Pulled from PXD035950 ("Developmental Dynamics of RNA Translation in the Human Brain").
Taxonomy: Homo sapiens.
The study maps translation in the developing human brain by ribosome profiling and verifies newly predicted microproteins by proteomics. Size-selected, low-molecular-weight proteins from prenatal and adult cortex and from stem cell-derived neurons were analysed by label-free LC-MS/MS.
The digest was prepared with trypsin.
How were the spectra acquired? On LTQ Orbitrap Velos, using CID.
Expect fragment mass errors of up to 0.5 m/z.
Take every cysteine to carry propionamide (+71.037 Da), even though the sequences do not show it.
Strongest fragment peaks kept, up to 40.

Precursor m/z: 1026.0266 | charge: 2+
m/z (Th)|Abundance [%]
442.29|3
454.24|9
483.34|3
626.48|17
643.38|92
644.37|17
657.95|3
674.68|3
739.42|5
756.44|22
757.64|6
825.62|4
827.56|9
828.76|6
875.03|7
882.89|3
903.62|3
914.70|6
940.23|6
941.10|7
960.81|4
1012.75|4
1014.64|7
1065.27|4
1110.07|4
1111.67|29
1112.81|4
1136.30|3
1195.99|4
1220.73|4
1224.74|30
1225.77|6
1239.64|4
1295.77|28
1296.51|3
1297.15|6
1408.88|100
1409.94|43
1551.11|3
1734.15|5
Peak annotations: 626.48 is y6-NH3, 643.38 is y6, 644.37 is y6 iso1, 739.42 is y7-NH3, 756.44 is y7, 757.64 is y7 iso1, 827.56 is y8, 828.76 is y8 iso1, 1012.75 is b9, 1111.67 is b10, 1112.81 is b10 iso1, 1224.74 is b11, 1225.77 is b11 iso1, 1239.64 is y12, 1295.77 is b12, 1408.88 is b13, 1409.94 is b13 iso1, 1734.15 is b16
Matches:
1) SVHPYEVAEVIALPVEQGN [probable, 90%]
Calculated monoisotopic mass: 2050.0371 Da | Matched intensity: 81% | Protein: Protein CutA (CUTA, O60888) | Residues: 139-157 | Taxon: Homo sapiens | Observed mass: 2050.039 Da | Order not fixed by the main ion series: S1-V7, A8-E9, P14-E16, Q17-N19